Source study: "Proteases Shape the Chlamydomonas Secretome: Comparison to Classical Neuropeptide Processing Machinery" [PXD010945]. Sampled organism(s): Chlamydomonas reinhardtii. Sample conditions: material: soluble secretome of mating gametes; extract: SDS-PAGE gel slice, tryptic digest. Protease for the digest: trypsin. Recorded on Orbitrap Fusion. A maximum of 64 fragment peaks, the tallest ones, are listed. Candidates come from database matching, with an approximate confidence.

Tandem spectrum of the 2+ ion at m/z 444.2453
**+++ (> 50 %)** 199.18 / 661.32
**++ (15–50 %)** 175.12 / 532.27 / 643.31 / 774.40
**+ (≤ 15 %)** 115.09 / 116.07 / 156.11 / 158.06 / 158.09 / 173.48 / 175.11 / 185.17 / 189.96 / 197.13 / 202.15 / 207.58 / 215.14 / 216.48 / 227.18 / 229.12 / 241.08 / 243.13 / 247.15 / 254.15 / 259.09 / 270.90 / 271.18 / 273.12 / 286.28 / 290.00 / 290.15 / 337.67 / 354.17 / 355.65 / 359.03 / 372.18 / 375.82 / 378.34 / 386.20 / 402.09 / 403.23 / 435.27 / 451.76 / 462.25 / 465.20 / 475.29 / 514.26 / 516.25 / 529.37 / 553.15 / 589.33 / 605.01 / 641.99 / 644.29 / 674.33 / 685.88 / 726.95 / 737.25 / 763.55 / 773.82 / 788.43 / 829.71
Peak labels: 175.12 y1 | 290.15 y2 | 403.23 y3 | 532.27 y4 | 661.32 y5 | 774.40 y6 | 227.18 b2 | 158.09 y1-NH3 | 273.12 y2-NH3 | 386.20 y3-NH3 | 514.26 y4-H2O | 643.31 y5-H2O | 644.29 y5-NH3 | 199.18 a2 | 215.14 LE-CO internal | 229.12 LD internal | 241.08 EE-H2O internal | 243.13 LE internal | 259.09 EE internal | 354.17 LEE-H2O internal | 372.18 LEE internal
Proposed sequence: LLEELDR
Confidence: 0.99
Other possibilities: nothing close
Chemical formula: C38H66N10O14
Calculated mass: 886.4760 Da
Error: +0.1 ppm
Explained intensity: 81%
Bond coverage: 6 of 6
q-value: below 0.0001
Source protein: Ubiquitin-conjugating enzyme E2 isoform (UBCX, Q8VZX3)
Taxon: Chlamydomonas reinhardtii
Measured neutral mass: 886.476 Da
Order taken from the database: none